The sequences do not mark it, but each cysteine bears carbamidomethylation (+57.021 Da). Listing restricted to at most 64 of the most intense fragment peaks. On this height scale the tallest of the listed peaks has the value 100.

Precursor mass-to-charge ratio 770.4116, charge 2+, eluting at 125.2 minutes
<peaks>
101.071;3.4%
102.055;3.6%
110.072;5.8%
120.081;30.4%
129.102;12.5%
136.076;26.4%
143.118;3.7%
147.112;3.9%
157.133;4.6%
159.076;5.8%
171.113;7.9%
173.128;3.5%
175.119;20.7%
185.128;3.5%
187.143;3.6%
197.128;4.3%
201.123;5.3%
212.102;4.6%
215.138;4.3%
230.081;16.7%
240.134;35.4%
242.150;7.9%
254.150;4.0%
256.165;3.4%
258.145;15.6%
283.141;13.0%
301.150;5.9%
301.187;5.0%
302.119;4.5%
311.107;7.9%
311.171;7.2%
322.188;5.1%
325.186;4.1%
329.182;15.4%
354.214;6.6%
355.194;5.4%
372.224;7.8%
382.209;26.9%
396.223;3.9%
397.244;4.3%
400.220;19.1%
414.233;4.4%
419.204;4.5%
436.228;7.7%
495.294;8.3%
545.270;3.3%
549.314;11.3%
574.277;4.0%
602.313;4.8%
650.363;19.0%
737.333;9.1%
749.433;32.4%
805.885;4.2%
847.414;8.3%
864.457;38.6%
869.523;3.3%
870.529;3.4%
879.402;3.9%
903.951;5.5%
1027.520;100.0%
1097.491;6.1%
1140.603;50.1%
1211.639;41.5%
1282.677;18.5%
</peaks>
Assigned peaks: [(120.081, "F immonium"), (136.076, "Y immonium"), (143.118, "internal VA-CO"), (157.133, "internal AI-CO"), (159.076, "b2"), (171.113, "internal VA"), (173.128, "internal TV-CO"), (175.119, "y1"), (185.128, "internal AI"), (187.143, "internal TL-CO"), (197.128, "internal TL-H2O"), (201.123, "internal TV"), (215.138, "internal TL"), (240.134, "b3-H2O"), (242.150, "internal VAA"), (256.165, "internal AAI"), (258.145, "b3"), (301.187, "a4"), (311.171, "b4-H2O"), (322.188, "y2"), (329.182, "b4"), (372.224, "a5"), (382.209, "b5-H2O"), (400.220, "b5"), (419.204, "y3-NH3"), (436.228, "y3"), (495.294, "b6-H2O"), (549.314, "y4"), (650.363, "y5"), (749.433, "y6"), (864.457, "y7"), (1027.520, "y8"), (1140.603, "y9"), (1211.639, "y10"), (1282.677, "y11")]
Suggested sequence: GTVAAIYDVTLNFR (0.99)
Modified residues: none
Chemical formula: C70H110N18O21
Calculated monoisotopic mass: 1538.8093 Da
Share of listed intensity explained: 78%
Backbone bonds with an ion: 12 of 13
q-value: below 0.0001
Protein: 1-acyl-sn-glycerol-3-phosphate acyltransferase gamma (Agpat3, Q9D517)
Residues: 220-233
Measured neutral mass: 1538.809 Da
Residues the ladder does not order: G1-T2

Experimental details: The analysed material came from Mus musculus. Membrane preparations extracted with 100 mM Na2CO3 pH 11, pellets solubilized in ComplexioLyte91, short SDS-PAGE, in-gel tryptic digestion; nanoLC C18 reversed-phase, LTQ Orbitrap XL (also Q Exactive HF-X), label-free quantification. Sample details: genotype: wild type; material: kidney; extract: integral membrane fraction (carbonate-extracted); time: adult. Digested with trypsin.